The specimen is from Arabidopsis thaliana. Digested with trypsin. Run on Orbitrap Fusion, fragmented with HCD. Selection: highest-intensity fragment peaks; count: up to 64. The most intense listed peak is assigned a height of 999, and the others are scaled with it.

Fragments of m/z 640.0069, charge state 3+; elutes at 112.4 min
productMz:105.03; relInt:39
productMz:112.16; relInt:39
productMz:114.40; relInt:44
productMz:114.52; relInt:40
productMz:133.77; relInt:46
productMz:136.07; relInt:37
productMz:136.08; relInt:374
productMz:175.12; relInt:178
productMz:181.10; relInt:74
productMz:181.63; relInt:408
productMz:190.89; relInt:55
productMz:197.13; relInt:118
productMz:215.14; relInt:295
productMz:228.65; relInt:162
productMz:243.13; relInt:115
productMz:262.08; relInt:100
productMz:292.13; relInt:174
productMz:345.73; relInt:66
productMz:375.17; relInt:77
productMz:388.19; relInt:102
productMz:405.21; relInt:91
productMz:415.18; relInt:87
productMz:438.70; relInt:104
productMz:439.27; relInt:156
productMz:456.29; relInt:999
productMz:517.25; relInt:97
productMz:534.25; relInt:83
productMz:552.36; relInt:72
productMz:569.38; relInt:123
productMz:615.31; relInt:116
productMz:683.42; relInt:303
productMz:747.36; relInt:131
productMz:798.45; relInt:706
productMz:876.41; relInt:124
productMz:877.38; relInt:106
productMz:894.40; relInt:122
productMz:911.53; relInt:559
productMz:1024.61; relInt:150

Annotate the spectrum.
175.12 y1+, 456.29 y4+, 228.65 y4++, 569.38 y5+, 683.42 y6+, 798.45 y7+, 911.53 y8+, 1024.61 y9+, 243.13 b2+, 534.25 b4+, 747.36 b6+, 894.40 b7+, 439.27 y4-NH3+, 388.19 b3-H2O+, 615.31 b5-H2O+, 877.38 b7-NH3+, 215.14 a2+, 262.08 int NM(ox), 292.13 int YQ, 405.21 int LYQ, 136.08 imm. Y

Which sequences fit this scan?
ELYQVNM(ox)ILDNLPALR
Probability correct: 0.99
Competing matches: none in contention

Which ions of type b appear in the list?
b2, b4, b6 and b7.

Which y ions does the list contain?
y1, y4, y5, y6, y7, y8 and y9.